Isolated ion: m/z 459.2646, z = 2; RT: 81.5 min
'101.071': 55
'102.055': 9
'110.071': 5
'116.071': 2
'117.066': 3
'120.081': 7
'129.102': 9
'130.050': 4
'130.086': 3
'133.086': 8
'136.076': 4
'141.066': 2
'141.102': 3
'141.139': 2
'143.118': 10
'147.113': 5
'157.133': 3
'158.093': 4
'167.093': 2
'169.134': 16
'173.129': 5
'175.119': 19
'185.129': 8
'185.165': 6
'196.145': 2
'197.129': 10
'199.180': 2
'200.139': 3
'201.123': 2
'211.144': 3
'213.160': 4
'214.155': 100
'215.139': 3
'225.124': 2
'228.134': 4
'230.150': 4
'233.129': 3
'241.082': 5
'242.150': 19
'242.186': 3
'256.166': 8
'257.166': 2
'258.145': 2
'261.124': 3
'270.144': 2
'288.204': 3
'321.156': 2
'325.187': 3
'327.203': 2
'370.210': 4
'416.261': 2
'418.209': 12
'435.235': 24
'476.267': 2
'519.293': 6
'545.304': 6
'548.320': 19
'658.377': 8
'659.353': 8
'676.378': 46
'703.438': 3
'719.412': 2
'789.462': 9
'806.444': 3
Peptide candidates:
* [Carbamidomethyl]-ALQLPYR, 80%
Measured neutral mass: 916.515 Da
Explained peaks:
ion	m/z
a1	101.071
Y immonium	136.076
y1-NH3	158.093
y1	175.119
int(LP)	211.144
a2	214.155
int(PY-CO)	233.129
b2	242.150
int(PY)	261.124
y2-NH3	321.156
b3	370.210
y3-NH3	418.209
y3	435.235
y4	548.320
y5-NH3	659.353
y5	676.378
y6	789.462

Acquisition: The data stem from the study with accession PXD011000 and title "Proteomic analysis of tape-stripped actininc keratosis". This sample is of Homo sapiens origin. Sample details: material: skin stratum corneum (tape strip); clinical group: actinic keratosis lesion. The protease used was trypsin. The peptide ions were fragmented by HCD; the mass spectrometer was Q Exactive.